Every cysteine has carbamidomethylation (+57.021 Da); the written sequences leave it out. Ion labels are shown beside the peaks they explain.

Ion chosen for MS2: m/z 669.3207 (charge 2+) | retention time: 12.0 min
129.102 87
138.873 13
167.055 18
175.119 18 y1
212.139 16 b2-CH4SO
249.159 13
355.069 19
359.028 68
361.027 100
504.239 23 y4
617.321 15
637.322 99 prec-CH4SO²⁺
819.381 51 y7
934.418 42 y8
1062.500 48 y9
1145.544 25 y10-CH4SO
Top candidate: KM(+15.99)KDSLDEAER
Chance of being right: 0.99
Other possibilities: none
Modifications: oxidation on M2 | Calculated mass: 1336.6293 Da | Precursor error: -1.8 ppm | Explained intensity: 49% | Bond coverage: 5 of 10 | Source protein: Calreticulin (DPMN_030533, A0A9D4RI67) | Taxon: Dreissena polymorpha | Order taken from the database: K1-M2, S5-D7, E8-E10

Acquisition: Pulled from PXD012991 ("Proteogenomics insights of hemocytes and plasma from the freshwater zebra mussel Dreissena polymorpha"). The sample under study is from Dreissena polymorpha. Proteolysis: trypsin. Instrument = Q Exactive.